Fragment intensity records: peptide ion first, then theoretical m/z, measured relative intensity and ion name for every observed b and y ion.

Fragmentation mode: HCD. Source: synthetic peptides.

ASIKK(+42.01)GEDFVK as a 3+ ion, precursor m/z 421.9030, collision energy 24
(147.113, 21.0) (y(1)),
(159.076, 17.0) (b(2)),
(246.181, 5.0) (y(2)),
(393.250, 3.0) (y(3)),
(432.727, 2.0) (y(7)(2+)),
(496.774, 45.0) (y(8)(2+)),
(508.277, 10.0) (y(4)),
(553.316, 76.0) (y(9)(2+)),
(596.832, 100.0) (y(10)(2+)),
(627.382, 1.0) (b(6)),
(637.319, 1.0) (y(5)),
(694.341, 13.0) (y(6)),
(864.446, 17.0) (y(7)),
(992.541, 2.0) (y(8))

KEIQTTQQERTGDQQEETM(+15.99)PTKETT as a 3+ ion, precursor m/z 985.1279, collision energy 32
(120.066, 8.6) (y(1)),
(221.113, 11.4) (y(2)),
(258.145, 37.2) (b(2)),
(371.229, 45.7) (b(3)),
(478.251, 54.3) (y(4)),
(479.254, 11.4) (b(8)(2+)),
(499.287, 8.6) (b(4)),
(579.298, 5.7) (y(5)),
(600.335, 14.3) (b(5)),
(621.826, 20.0) (b(10)(2+)),
(676.351, 85.7) (y(6)),
(701.383, 17.2) (b(6)),
(758.374, 100.0) (b(13)(2+)),
(822.403, 25.7) (b(14)(2+)),
(823.387, 14.3) (y(7)),
(829.441, 5.7) (b(7)),
(886.432, 20.0) (b(15)(2+)),
(924.434, 42.9) (y(8)),
(934.421, 11.4) (y(16)(2+)),
(950.953, 25.7) (b(16)(2+)),
(1015.475, 25.7) (b(17)(2+)),
(1065.999, 31.4) (b(18)(2+)),
(1139.516, 40.0) (b(19)(2+)),
(1177.524, 14.3) (y(20)(2+)),
(1182.519, 8.6) (y(10)),
(1228.048, 20.0) (y(21)(2+)),
(1238.566, 14.3) (b(21)(2+)),
(1292.077, 11.4) (y(22)(2+)),
(1348.619, 11.4) (y(23)(2+))

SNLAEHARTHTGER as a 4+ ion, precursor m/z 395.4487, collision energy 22
(202.082, 23.0) (b(2)),
(231.619, 3.0) (y(4)(2+)),
(315.166, 2.0) (b(3)),
(355.516, 11.0) (y(9)(3+)),
(361.183, 3.0) (y(3)),
(386.203, 6.0) (b(4)),
(398.531, 22.0) (y(10)(3+)),
(422.210, 65.0) (y(11)(3+)),
(459.904, 100.0) (y(12)(3+)),
(462.231, 4.0) (y(4)),
(464.241, 9.0) (y(8)(2+)),
(497.919, 17.0) (y(13)(3+)),
(532.771, 10.0) (y(9)(2+)),
(597.292, 10.0) (y(10)(2+)),
(632.811, 11.0) (y(11)(2+))

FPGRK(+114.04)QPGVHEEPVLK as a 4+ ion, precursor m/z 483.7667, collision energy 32
(147.113, 37.0) (y(1)),
(228.663, 3.0) (y(4)(2+)),
(245.128, 4.0) (b(2)),
(260.197, 20.0) (y(2)),
(359.265, 2.0) (y(3)),
(414.727, 6.0) (b(6)(2+)),
(426.235, 15.0) (y(7)(2+)),
(456.318, 19.0) (y(4)),
(458.251, 2.0) (b(4)),
(475.769, 2.0) (y(8)(2+)),
(492.916, 4.0) (b(12)(3+)),
(504.280, 2.0) (y(9)(2+)),
(525.267, 8.0) (b(13)(3+)),
(544.306, 4.0) (y(13)(3+)),
(552.806, 18.0) (y(10)(2+)),
(563.313, 27.0) (y(14)(3+)),
(585.361, 5.0) (y(5)),
(595.664, 95.0) (y(15)(3+)),
(595.985, 100.0) (b(15)(3+)),
(609.828, 6.0) (b(10)(2+)),
(674.349, 4.0) (b(11)(2+)),
(738.871, 14.0) (b(12)(2+)),
(787.397, 7.0) (b(13)(2+)),
(828.448, 5.0) (b(6)),
(836.931, 6.0) (b(14)(2+)),
(851.462, 11.0) (y(7)),
(950.531, 2.0) (y(8))

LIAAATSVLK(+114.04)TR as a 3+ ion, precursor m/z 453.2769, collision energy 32
(175.119, 17.0) (y(1)),
(227.175, 21.0) (b(2)),
(276.167, 19.0) (y(2)),
(298.213, 4.0) (b(3)),
(316.198, 11.0) (y(4)(2+)),
(440.287, 3.0) (b(5)),
(459.772, 3.0) (y(7)(2+)),
(518.305, 57.0) (y(3)),
(628.366, 4.0) (b(7)),
(631.389, 100.0) (y(4)),
(730.457, 31.0) (y(5)),
(817.489, 46.0) (y(6)),
(918.537, 32.0) (y(7)),
(989.574, 15.0) (y(8)),
(1060.611, 4.0) (y(9))

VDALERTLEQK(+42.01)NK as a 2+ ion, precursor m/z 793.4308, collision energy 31
(147.113, 13.0) (y(1)),
(215.103, 16.0) (b(2)),
(261.156, 38.0) (y(2)),
(286.140, 33.0) (b(3)),
(431.261, 19.0) (y(3)),
(559.320, 23.0) (y(4)),
(650.865, 6.0) (y(10)(2+)),
(663.357, 5.0) (b(11)(2+)),
(684.367, 5.0) (b(6)),
(686.383, 100.0) (y(11)(2+)),
(688.362, 15.0) (y(5)),
(785.415, 24.0) (b(7)),
(898.499, 20.0) (b(8)),
(1027.542, 50.0) (b(9)),
(1155.600, 49.0) (b(10)),
(1187.638, 5.0) (y(9)),
(1325.706, 38.0) (b(11)),
(1439.749, 18.0) (b(12))

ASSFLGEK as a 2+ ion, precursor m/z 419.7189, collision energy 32
(147.113, 27.0) (y(1)),
(159.076, 37.0) (b(2)),
(276.155, 15.0) (y(2)),
(297.168, 3.0) (y(5)(2+)),
(333.177, 100.0) (y(3)),
(446.261, 92.0) (y(4)),
(506.261, 3.0) (b(5)),
(593.329, 46.0) (y(5)),
(680.361, 97.0) (y(6)),
(767.393, 52.0) (y(7))

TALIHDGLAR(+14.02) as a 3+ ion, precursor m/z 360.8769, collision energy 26
(173.092, 11.0) (b(2)),
(189.135, 4.0) (y(1)),
(260.172, 2.0) (y(2)),
(341.685, 100.0) (y(6)(2+)),
(373.256, 1.0) (y(3)),
(398.227, 22.0) (y(7)(2+)),
(430.277, 19.0) (y(4)),
(454.769, 15.0) (y(8)(2+)),
(490.288, 17.0) (y(9)(2+)),
(545.304, 30.0) (y(5)),
(682.363, 21.0) (y(6)),
(795.447, 3.0) (y(7))

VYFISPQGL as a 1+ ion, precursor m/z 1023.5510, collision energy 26
(263.139, 4.0) (b(2)),
(317.182, 3.0) (y(3)),
(410.207, 13.0) (b(3)),
(414.235, 100.0) (y(4)),
(501.267, 36.0) (y(5)),
(523.292, 3.0) (b(4)),
(610.324, 6.0) (b(5)),
(614.351, 4.0) (y(6)),
(707.376, 1.0) (b(6)),
(761.419, 4.0) (y(7)),
(835.435, 2.0) (b(7)),
(892.456, 3.0) (b(8))

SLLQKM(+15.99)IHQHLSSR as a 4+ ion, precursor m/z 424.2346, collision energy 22
(201.123, 15.2) (b(2)),
(231.637, 4.3) (y(4)(2+)),
(349.183, 10.9) (y(3)),
(411.557, 2.2) (b(10)(3+)),
(418.224, 6.5) (y(10)(3+)),
(432.725, 4.3) (y(7)(2+)),
(460.910, 8.7) (y(11)(3+)),
(462.267, 2.2) (y(4)),
(498.605, 100.0) (y(12)(3+)),
(536.300, 6.5) (y(13)(3+)),
(562.785, 4.3) (y(9)(2+)),
(616.832, 10.9) (b(10)(2+)),
(626.833, 8.7) (y(10)(2+))

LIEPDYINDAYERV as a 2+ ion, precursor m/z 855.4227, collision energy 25
(227.175, 48.0) (b(2)),
(274.187, 5.0) (y(2)),
(356.218, 24.0) (b(3)),
(403.230, 5.0) (y(3)),
(566.293, 7.0) (y(4)),
(568.298, 1.0) (b(5)),
(571.777, 1.0) (y(9)(2+)),
(637.330, 8.0) (y(5)),
(677.817, 100.0) (y(11)(2+)),
(731.361, 4.0) (b(6)),
(742.339, 24.0) (y(12)(2+)),
(752.357, 7.0) (y(6)),
(844.445, 2.0) (b(7)),
(866.400, 27.0) (y(7)),
(979.484, 13.0) (y(8)),
(1142.548, 8.0) (y(9)),
(1257.575, 4.0) (y(10)),
(1354.627, 50.0) (y(11)),
(1483.670, 11.0) (y(12))

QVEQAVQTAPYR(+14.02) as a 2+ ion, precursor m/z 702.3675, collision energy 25
(189.135, 3.0) (y(1)),
(228.134, 25.0) (b(2)),
(357.177, 18.0) (b(3)),
(424.735, 1.0) (y(7)(2+)),
(449.251, 60.0) (y(3)),
(485.235, 7.0) (b(4)),
(520.288, 35.0) (y(4)),
(524.283, 5.0) (y(9)(2+)),
(556.273, 17.0) (b(5)),
(588.804, 6.0) (y(10)(2+)),
(621.336, 50.0) (y(5)),
(655.341, 12.0) (b(6)),
(749.394, 100.0) (y(6)),
(783.400, 6.0) (b(7)),
(848.462, 67.0) (y(7)),
(884.447, 5.0) (b(8)),
(919.500, 49.0) (y(8)),
(955.484, 5.0) (b(9)),
(1047.558, 27.0) (y(9)),
(1176.601, 64.0) (y(10)),
(1275.669, 2.0) (y(11))

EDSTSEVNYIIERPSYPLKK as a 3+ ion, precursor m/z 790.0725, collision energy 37
(147.113, 74.3) (y(1)),
(245.077, 62.1) (b(2)),
(275.208, 94.6) (y(2)),
(485.345, 85.1) (y(4)),
(615.864, 28.4) (y(10)(2+)),
(648.408, 13.5) (y(5)),
(672.406, 29.7) (y(11)(2+)),
(753.938, 33.8) (y(12)(2+)),
(810.959, 62.1) (y(13)(2+)),
(832.493, 39.2) (y(7)),
(860.493, 81.1) (y(14)(2+)),
(925.015, 31.1) (y(15)(2+)),
(968.531, 68.9) (y(16)(2+)),
(988.594, 35.1) (y(8)),
(1019.054, 17.6) (y(17)(2+)),
(1062.570, 21.6) (y(18)(2+)),
(1117.636, 41.9) (y(9)),
(1230.720, 100.0) (y(10)),
(1343.805, 62.1) (y(11)),
(1506.868, 20.3) (y(12)),
(1620.911, 21.6) (y(13)),
(1633.770, 12.2) (b(14))